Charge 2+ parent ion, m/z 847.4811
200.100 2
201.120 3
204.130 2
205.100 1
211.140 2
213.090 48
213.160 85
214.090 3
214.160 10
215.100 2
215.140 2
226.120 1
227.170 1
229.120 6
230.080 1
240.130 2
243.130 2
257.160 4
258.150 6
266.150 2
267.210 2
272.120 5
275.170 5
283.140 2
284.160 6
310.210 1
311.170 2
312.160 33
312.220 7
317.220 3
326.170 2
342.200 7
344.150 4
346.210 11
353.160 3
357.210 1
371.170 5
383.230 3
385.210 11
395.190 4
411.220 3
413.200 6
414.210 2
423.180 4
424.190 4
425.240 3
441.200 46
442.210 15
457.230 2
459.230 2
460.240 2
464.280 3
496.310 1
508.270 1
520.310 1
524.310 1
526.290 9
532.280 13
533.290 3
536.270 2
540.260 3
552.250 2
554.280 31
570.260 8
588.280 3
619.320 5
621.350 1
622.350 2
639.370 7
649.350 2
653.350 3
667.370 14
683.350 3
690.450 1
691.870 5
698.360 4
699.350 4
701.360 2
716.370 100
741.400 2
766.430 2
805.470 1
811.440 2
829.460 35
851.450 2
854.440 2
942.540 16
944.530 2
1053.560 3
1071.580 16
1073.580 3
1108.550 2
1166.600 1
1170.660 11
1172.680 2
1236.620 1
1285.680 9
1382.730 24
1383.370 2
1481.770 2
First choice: IVVPDVEILPSWAQK 99%
Modified residues: none
Calculated mass: 1692.9451 Da
Explained intensity: 65%
Cleavages seen: 12 of 14
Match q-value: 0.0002
Cleavage: one end was not made by the enzyme
Identified fragments:
* 213.160 = b2
* 229.120 = int VE
* 257.160 = y2-H2O
* 258.150 = y2-NH3
* 275.170 = y2
* 342.200 = int VEI
* 346.210 = y3
* 353.160 = int PSW-H2O
* 371.170 = int PSW
* 441.200 = int PDVE
* 442.210 = int PSWA
* 457.230 = int DVEI
* 496.310 = a5
* 524.310 = b5
* 532.280 = y4
* 554.280 = int PDVEI
* 619.320 = y5
* 667.370 = int PDVEIL
* 683.350 = y12-NH3^2
* 691.870 = y12^2
* 698.360 = y6-H2O
* 699.350 = y6-NH3
* 716.370 = y6
* 741.400 = y13^2
* 811.440 = y7-H2O
* 829.460 = y7
* 942.540 = y8
* 1053.560 = y9-H2O
* 1071.580 = y9
* 1170.660 = y10
* 1285.680 = y11
* 1382.730 = y12

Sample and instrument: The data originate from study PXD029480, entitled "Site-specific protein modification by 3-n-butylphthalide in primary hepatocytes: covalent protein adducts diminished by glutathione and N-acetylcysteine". The sample derives from Rattus norvegicus. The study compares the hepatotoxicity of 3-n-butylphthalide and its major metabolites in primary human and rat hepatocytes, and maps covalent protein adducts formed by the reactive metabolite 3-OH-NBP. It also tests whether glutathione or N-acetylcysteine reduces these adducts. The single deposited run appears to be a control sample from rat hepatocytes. Peptides were produced with trypsin as the protease. Instrument for these spectra: Q Exactive HF-X.